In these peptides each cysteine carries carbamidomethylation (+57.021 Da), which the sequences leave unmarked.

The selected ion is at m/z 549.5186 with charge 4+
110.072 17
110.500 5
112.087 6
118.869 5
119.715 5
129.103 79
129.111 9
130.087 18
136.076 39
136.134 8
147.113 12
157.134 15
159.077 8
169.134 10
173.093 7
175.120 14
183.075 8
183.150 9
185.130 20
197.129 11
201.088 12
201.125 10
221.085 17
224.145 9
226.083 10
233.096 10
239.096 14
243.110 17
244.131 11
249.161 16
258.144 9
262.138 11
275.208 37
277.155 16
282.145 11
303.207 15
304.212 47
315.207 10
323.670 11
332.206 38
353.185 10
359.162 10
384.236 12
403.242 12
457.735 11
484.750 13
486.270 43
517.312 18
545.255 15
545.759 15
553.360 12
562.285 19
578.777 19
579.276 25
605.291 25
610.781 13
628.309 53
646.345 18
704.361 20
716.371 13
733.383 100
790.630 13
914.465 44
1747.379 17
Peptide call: RVQEDKEM(+15.99)GMEISENQKK [high]; RVQEDKEMGM(+15.99)EISENQKK [very low]
The peaks do not settle the modification site.
Molecular formula: C88H151N27O34S2
Mass error: +4.3 ppm
Protein: Spermatogenesis-associated protein 13 (SPATA13, Q96N96)
Neutral mass: 2194.045 Da
Fragment annotation (best match):
110.072 17 unassigned
110.500 5 unassigned
112.087 6 R-NH3 immonium
118.869 5 unassigned
119.715 5 unassigned
129.103 79 y1-H2O
129.111 9 unassigned
130.087 18 y1-NH3
136.076 39 unassigned
136.134 8 unassigned
147.113 12 y1
157.134 15 unassigned
159.077 8 unassigned
169.134 10 unassigned
173.093 7 unassigned
175.120 14 unassigned
183.075 8 unassigned
183.150 9 unassigned
185.130 20 unassigned
197.129 11 unassigned
201.088 12 unassigned
201.125 10 unassigned
221.085 17 unassigned
224.145 9 unassigned
226.083 10 unassigned
233.096 10 unassigned
239.096 14 unassigned
243.110 17 unassigned
244.131 11 unassigned
249.161 16 unassigned
258.144 9 unassigned
262.138 11 unassigned
275.208 37 y2
277.155 16 unassigned
282.145 11 unassigned
303.207 15 unassigned
304.212 47 unassigned
315.207 10 unassigned
323.670 11 unassigned
332.206 38 unassigned
353.185 10 unassigned
359.162 10 unassigned
384.236 12 b3
403.242 12 unassigned
457.735 11 unassigned
484.750 13 unassigned
486.270 43 unassigned
517.312 18 y4
545.255 15 b9^2
545.759 15 b9^2 isotope
553.360 12 unassigned
562.285 19 unassigned
578.777 19 unassigned
579.276 25 unassigned
605.291 25 unassigned
610.781 13 b10^2
628.309 53 b5
646.345 18 y5
704.361 20 unassigned
716.371 13 y6-NH3
733.383 100 y6
790.630 13 unassigned
914.465 44 unassigned
1747.379 17 unassigned

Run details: The analysed material came from Homo sapiens. Peptides were produced with trypsin as the protease. Note that fragmentation was by HCD.